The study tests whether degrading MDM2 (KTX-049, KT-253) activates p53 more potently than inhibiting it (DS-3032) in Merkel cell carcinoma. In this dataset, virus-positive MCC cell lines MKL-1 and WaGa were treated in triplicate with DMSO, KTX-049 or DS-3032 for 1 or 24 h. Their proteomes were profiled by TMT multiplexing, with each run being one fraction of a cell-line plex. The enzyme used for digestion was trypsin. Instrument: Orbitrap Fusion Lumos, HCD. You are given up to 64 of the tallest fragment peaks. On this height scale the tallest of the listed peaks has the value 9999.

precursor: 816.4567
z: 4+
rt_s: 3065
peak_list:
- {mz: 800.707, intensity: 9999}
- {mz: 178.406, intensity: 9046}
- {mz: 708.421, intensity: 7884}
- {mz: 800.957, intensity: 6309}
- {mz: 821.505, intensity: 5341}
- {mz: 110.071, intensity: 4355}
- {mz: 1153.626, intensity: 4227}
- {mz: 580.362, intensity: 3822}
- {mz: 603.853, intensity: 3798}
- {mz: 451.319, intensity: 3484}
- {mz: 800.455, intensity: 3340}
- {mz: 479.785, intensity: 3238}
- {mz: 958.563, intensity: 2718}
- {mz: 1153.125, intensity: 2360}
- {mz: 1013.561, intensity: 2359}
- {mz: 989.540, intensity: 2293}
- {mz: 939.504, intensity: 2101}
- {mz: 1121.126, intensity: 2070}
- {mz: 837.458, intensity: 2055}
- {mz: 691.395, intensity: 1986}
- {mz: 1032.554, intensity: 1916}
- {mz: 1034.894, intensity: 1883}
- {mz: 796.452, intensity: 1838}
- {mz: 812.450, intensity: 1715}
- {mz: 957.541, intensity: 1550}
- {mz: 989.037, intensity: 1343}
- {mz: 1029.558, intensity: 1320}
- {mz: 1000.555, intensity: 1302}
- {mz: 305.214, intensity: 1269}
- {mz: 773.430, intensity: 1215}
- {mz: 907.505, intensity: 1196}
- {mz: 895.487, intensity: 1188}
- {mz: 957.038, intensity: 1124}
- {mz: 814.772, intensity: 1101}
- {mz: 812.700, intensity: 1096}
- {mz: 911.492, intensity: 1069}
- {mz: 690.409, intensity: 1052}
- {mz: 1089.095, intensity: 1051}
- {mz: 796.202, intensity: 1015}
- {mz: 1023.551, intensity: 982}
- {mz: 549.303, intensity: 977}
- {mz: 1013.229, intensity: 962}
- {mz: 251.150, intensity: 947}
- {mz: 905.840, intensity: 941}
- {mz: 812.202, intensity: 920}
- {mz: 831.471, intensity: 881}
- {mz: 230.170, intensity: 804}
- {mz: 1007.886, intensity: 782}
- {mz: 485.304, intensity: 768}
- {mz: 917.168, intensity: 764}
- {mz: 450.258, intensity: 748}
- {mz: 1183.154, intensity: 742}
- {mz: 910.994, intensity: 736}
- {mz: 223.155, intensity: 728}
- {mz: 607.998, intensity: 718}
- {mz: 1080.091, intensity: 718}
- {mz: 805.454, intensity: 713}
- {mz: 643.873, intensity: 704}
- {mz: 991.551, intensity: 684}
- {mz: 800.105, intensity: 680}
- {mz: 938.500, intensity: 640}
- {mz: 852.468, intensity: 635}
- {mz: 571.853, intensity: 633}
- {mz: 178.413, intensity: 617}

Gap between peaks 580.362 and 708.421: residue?
They sit 128.059 apart, and that matches glutamine (Q) (residue mass 128.059).

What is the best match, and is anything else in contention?
[+304.2071]-PM[+15.9949]PPRPPLPNQQFGVSLQHLQEK[+304.2071] (95%)

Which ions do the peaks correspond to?
451.319,y1
580.362,y2
708.421,y3
821.505,y4
958.563,y5
479.785,y5(2+)
643.873,y8(2+)
549.303,b2
450.258,b5(2+)
603.853,b8(2+)
773.430,b11(2+)
837.458,b12(2+)
910.994,b13(2+)
939.504,b14(2+)
989.037,b15(2+)
1032.554,b16(2+)
1089.095,b17(2+)
1153.125,b18(2+)
814.772,b19(3+)
852.468,b20(3+)
690.409,y3-H2O
691.395,y3-NH3
485.304,b2-CH4SO
1023.551,b16-H2O(2+)
1080.091,b17-H2O(2+)
800.455,parent-CH4SO(4+)
812.202,parent-NH3(4+)
223.155,HL-CO internal
251.150,HL internal
110.071,immonium H
305.214,whole tag
800.707,parent-CH4SO(4+) iso1
800.957,parent-CH4SO(4+) iso2
812.450,parent-NH3(4+) iso1
812.700,parent-NH3(4+) iso2
911.492,b13(2+) iso1
989.540,b15(2+) iso1
1153.626,b18(2+) iso1

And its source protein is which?
Rho GTPase-activating protein 1 (ARHGAP1, Q07960), residues 230 to 252.